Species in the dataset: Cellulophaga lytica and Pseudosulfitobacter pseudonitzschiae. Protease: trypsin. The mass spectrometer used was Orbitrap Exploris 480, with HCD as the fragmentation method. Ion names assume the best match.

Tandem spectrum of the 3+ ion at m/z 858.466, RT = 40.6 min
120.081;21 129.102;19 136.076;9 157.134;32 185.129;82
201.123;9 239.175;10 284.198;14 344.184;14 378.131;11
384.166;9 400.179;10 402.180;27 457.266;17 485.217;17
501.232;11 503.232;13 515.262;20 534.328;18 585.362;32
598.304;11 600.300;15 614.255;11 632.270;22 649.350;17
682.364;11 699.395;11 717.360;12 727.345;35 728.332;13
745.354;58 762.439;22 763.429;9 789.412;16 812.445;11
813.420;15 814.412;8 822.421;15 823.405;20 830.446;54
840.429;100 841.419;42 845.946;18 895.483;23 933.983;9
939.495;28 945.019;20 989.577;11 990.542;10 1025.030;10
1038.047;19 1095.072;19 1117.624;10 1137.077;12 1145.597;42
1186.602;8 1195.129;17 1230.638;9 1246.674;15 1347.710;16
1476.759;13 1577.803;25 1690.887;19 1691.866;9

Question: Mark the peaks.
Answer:
534.328	y5
649.350	y6
762.439	y7
1117.624	y10
1246.674	y11
1347.710	y12
1476.759	y13
1577.803	y14
789.412	y14++
1690.887	y15
845.946	y15++
895.483	y16++
945.019	y17++
1038.047	y19++
1095.072	y20++
1145.597	y21++
1195.129	y22++
1230.638	y23++
185.129	b2
284.198	b3
129.102	y1-H2O
1137.077	y21-NH3++
1186.602	y22-NH3++
157.134	a2
344.184	int ITE

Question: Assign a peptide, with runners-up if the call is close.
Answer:
1. IAVTNGEVVITETEQNILDASKTK, probability 99%